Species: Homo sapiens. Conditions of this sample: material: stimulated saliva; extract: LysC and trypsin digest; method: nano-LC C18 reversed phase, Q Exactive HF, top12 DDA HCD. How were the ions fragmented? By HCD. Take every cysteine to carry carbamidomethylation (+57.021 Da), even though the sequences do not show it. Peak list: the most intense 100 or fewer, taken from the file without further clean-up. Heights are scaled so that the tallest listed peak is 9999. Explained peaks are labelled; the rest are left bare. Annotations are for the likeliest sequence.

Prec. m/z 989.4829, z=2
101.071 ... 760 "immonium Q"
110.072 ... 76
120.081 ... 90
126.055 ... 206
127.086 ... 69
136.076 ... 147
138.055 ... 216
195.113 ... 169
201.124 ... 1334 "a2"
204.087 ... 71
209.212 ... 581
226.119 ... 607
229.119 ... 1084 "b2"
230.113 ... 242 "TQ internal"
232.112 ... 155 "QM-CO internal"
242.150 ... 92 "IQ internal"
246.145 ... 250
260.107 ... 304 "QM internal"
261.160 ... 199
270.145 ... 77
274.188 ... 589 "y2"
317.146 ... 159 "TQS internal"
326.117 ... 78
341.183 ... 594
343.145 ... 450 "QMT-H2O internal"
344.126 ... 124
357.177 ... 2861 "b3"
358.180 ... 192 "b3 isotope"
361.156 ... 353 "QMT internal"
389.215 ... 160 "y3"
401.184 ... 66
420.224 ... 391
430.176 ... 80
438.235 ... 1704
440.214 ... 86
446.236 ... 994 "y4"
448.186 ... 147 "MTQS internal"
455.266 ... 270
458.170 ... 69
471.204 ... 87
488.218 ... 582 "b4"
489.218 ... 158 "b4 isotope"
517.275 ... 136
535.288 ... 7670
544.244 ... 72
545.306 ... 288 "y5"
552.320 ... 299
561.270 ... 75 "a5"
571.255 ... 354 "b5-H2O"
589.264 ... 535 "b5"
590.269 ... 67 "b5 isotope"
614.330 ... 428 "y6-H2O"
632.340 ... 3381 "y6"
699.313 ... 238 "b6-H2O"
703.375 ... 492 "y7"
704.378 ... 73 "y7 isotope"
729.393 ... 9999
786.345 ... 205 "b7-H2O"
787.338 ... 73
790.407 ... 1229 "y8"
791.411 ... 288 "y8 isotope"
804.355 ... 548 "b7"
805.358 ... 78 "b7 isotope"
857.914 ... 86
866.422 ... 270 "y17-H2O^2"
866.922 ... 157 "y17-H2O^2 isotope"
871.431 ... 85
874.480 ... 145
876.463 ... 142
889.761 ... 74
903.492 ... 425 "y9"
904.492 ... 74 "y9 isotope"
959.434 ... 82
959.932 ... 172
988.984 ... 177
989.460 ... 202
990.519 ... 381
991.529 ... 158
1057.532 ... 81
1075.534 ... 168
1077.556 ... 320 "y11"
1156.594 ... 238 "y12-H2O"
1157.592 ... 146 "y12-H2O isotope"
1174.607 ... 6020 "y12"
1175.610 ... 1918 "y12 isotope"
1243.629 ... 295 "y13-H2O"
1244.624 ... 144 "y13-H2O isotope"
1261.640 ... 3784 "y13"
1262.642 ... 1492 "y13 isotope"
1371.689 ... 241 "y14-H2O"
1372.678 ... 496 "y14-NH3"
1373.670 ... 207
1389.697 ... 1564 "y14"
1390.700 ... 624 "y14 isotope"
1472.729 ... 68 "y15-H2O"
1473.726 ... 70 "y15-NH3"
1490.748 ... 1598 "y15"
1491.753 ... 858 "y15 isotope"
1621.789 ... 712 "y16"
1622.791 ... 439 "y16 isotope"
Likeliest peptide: DIQMTQSPSSLSASVGDRV (confidence 99%)
PTMs: none | Chemical formula: C80H136N24O32S | Precursor mass error: +2.0 ppm | Explained intensity: 60% | Bonds covered: 15 of 18 | Neutral mass: 1976.951 Da | Residues the ladder does not order: D1-I2, R18-V19